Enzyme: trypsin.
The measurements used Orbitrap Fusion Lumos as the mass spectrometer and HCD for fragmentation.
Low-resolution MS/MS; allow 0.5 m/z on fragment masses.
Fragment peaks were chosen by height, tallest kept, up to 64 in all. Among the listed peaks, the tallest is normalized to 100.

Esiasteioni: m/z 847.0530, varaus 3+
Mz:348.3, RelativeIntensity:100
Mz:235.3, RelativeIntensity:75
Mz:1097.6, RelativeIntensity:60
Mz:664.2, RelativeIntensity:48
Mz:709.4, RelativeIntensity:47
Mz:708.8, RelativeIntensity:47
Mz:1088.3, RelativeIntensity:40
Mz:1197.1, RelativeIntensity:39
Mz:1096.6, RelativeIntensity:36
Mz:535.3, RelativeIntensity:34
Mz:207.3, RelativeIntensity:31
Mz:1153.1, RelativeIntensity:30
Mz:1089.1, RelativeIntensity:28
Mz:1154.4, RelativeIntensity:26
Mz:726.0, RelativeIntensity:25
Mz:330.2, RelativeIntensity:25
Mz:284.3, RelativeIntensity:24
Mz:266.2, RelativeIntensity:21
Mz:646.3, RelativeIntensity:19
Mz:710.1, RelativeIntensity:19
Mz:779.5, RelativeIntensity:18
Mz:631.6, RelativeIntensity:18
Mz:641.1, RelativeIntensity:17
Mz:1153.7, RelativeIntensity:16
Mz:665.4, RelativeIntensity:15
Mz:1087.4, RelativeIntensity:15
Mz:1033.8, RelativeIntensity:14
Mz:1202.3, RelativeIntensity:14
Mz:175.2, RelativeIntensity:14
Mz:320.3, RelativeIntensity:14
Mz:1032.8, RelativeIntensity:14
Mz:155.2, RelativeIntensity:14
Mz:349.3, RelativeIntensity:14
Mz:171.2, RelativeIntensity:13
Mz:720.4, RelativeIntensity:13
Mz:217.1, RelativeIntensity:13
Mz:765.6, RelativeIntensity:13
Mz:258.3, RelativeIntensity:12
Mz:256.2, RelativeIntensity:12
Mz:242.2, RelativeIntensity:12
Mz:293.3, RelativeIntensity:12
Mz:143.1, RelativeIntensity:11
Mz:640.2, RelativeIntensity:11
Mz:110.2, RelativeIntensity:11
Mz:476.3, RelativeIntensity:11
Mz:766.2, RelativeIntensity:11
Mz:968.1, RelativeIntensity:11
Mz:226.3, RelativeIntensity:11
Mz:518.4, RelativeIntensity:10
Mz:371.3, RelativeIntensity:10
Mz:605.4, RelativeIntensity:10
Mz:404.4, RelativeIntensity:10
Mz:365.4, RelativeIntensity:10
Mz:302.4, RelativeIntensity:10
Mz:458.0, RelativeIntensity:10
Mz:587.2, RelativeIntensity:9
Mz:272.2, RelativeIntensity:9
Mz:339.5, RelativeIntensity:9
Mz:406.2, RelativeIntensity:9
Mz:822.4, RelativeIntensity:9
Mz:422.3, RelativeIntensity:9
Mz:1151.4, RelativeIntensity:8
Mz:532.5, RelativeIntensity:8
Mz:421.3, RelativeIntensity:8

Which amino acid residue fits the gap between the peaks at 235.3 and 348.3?
Delta = 113.0; match: leucine or isoleucine (L/I) (residue mass 113.1).

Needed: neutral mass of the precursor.
Neutral mass = 3 × (m/z − 1.00728) = 2538.137 Da.

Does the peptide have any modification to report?
Yes. To be listed: oxidation on M1 and carbamidomethylation on C18.

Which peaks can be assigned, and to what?
110.2 (imm(H)) | 175.2 (y1) | 235.3 (b2) | 320.3 (a3) | 330.2 (b3-H2O) | 348.3 (b3) | 476.3 (b4) | 535.3 (y4) | 605.4 (b5) | 708.8 (y11++) | 765.6 (y12++) | 779.5 (y6) | 968.1 (y15++) | 1032.8 (y16++) | 1096.6 (y17++) | 1151.4 (y9) | 1153.1 (y18++)

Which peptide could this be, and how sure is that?
M(ox)SIQEYELIHQDKEDESC(cam)LR - almost certain

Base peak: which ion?
The m/z 348.3 peak is b3, meaning the first 3 residues (MSI), charge 1+.